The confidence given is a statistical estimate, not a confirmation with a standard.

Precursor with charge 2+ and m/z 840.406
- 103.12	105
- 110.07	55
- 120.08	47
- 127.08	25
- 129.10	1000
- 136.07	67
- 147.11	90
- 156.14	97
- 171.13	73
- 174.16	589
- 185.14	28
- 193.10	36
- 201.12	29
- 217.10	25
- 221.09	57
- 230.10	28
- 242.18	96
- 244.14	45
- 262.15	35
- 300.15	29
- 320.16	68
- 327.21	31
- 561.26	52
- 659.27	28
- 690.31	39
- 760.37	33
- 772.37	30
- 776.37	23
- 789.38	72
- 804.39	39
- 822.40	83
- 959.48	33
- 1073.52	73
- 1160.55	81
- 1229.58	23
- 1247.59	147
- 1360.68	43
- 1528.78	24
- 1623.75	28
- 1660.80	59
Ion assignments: 262.15 [y_2 +SR] | 561.26 [y_5 +SPD] | 690.31 [y_6 +E] | 789.38 [y_7 +V] | 959.48 [y_9 +GI] | 1073.52 [y_11 +GG] | 1160.55 [y_12 +S] | 1247.59 [y_13 +S] | 1360.68 [y_14 +I] | 221.09 [b_2 +GY] | 320.16 [b_3 +V] | 244.14 [y_2-H2O] | 1229.58 [y_13-H2O] | 193.10 [a_2] | 136.07 [immonium Y]
Peptide call: GYVISSGGGIVESPDSR (confidence 90%)
Elemental formula: C71H114N20O27

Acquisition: The proteins were cleaved with trypsin.